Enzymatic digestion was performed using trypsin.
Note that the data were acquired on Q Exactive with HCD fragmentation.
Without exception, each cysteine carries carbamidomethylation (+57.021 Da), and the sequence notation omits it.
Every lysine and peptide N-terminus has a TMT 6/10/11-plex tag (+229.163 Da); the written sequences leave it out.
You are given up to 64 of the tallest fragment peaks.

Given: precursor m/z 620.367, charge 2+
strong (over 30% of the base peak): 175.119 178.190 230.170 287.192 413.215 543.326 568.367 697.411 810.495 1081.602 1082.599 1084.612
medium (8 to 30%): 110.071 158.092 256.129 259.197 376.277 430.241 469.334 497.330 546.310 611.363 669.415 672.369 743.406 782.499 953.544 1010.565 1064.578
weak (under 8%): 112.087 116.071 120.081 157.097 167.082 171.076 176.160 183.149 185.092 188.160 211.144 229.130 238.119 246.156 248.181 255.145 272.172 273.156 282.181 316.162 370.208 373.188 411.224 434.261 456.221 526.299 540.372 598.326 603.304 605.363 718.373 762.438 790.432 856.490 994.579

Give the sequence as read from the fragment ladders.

The precursor at m/z 620.367 with charge 2+ has a neutral mass of 1238.719 Da.

y ladder (C-terminus first), start = water + proton (19.018):
y1 175.119: +156.101 = R
y2 246.156: +71.037 = A
y4 430.241: +184.085 = a gap that could be P + S
y5 543.326: +113.085 = L/I
y6 672.369: +129.043 = E
y7 743.406: +71.037 = A
y8 856.490: +113.084 = L/I
y9 953.544: +97.054 = P
MH+ - last y ion: 286.18 = G with the terminal +229.16

b series, read from the N-terminus, beginning at a proton (1.007):
b1 287.192: +286.185 = G with the terminal +229.16
b3 497.330: +210.138 = a gap that could be L/I + P
b4 568.367: +71.037 = A
b5 697.411: +129.044 = E
b6 810.495: +113.084 = L/I
b8 994.579: +184.084 = a gap that could be P + S
Delta mass, final b ion to full peptide (MH+ minus water): 227.14 = a gap that could be A + R, or L/I + N, or Q + V

These steps get as far as GPLAEL{184.084}AR, leaving the gaps open. Mass does not tell L from I, so L stands for either.

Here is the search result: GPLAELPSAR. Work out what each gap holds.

- PS: calculated 184.085, observed 184.084
Total: 1238.719 Da calculated, 1238.719 Da from the precursor.

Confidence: firm, 99%
Interpreted peaks:
697.411 → b5
230.170 → cleaved tag
175.119 → y1
810.495 → b6
543.326 → y5
413.215 → y4-NH3
568.367 → b4
287.192 → b1
953.544 → y9
497.330 → b3
430.241 → y4
669.415 → a5
743.406 → y7
158.092 → y1-NH3
782.499 → a6
469.334 → a3
611.363 → prec-H2O 2+
259.197 → a1
672.369 → y6
256.129 → int PSA
411.224 → int PLAE
540.372 → a4
183.149 → int PL-CO
229.130 → y2-NH3
167.082 → int PS-H2O
238.119 → int PSA-H2O
994.579 → b8
246.156 → y2
112.087 → R-NH3 immonium
316.162 → y3-NH3
282.181 → int PLA
185.092 → int PS
856.490 → y8
157.097 → int PS-CO
526.299 → y5-NH3
211.144 → int PL